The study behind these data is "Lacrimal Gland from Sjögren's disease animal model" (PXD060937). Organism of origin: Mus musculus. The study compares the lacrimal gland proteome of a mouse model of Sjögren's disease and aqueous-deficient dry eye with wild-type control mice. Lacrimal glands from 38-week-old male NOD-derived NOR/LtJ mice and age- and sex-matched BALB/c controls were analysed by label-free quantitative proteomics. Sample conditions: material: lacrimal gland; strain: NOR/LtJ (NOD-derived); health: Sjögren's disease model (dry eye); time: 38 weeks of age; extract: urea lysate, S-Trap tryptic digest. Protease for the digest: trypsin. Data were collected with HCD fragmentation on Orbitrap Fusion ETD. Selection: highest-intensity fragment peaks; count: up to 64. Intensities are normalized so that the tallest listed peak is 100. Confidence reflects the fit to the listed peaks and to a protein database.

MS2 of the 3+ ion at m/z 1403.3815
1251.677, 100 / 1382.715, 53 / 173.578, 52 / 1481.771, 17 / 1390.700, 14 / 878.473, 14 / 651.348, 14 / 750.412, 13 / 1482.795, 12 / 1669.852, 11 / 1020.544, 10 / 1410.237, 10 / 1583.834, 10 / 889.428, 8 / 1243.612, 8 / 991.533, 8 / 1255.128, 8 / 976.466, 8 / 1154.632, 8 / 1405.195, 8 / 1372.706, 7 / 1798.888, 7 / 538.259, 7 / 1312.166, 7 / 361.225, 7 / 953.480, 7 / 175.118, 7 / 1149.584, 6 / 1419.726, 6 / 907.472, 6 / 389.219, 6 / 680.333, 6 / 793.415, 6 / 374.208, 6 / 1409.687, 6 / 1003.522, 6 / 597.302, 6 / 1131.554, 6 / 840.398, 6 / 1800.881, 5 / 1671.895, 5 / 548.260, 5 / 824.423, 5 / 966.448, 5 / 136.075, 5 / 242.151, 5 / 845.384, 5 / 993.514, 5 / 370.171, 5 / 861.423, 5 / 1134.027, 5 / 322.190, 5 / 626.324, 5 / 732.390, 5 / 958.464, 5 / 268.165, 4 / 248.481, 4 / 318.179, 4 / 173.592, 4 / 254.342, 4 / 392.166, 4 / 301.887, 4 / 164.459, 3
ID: IFGAIEEESPLGFPVGGPGTNLNLESTVMPYLQVLSEFR - good
Modified residues: none; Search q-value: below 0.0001; Protein: Cysteine--tRNA ligase, cytoplasmic (Cars1, Q9ER72); Order not fixed by the main ion series: I1-G3, I5-E8, P10-G12, P14-L24, S26-T27, Y31-L32, S36-E37
Assignments:
ion	m/z
y10	1251.677
y11	1382.715
y12	1481.771
b13	1390.700
y7	878.473
y5	651.348
y6	750.412
y14	1669.852
b8	889.428
b12	1243.612
b9	976.466
y9	1154.632
b13-H2O	1372.706
y15	1798.888
y4	538.259
a4	361.225
y1	175.118
b4	389.219
PYL internal	374.208
PGTNLN internal	597.302
imm(Y)	136.075
LQ internal	242.151
PGTN internal	370.171
y2	322.190
y6-H2O	732.390
b9-H2O	958.464
PLG internal	268.165
b3	318.179
MPY internal	392.166